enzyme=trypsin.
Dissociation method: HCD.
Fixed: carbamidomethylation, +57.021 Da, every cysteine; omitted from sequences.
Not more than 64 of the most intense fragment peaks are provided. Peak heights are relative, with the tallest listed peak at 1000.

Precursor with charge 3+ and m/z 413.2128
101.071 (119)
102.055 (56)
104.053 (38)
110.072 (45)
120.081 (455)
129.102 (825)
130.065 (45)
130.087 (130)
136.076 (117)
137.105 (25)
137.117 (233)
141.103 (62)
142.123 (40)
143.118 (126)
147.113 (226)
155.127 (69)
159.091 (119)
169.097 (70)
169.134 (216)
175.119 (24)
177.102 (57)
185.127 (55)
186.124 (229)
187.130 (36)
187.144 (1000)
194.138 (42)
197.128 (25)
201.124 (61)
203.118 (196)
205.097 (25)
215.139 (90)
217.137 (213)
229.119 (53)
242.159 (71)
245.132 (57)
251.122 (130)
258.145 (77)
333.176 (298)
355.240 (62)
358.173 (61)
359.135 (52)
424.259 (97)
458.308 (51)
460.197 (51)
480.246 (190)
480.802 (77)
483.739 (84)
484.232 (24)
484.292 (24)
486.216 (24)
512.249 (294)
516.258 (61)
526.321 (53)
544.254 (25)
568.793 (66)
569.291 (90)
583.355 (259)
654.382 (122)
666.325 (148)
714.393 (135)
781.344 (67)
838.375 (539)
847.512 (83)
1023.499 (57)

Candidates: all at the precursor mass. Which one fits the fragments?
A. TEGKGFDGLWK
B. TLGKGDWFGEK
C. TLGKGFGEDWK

Candidate B, TLGKGDWFGEK. Matched b and y ion counts: 2 for A, 11 for B and 8 for C.

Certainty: firm
Labelled peaks:
m/z 102.055: imm. E
m/z 120.081: imm. F
m/z 129.102: y1-H2O
m/z 130.087: y1-NH3
m/z 147.113: y1
m/z 159.091: imm. W
m/z 177.102: int FG-CO
m/z 186.124: int GK
m/z 187.144: a2
m/z 197.128: b2-H2O
m/z 205.097: int FG
m/z 215.139: b2
m/z 258.145: y2-H2O
m/z 333.176: y3
m/z 358.173: int GKGD
m/z 359.135: int GDW
m/z 480.246: y4
m/z 483.739: y8²⁺
m/z 512.249: y9²⁺
m/z 568.793: y10²⁺
m/z 569.291: y10²⁺ M+1
m/z 666.325: y5
m/z 781.344: y6
m/z 838.375: y7
m/z 1023.499: y9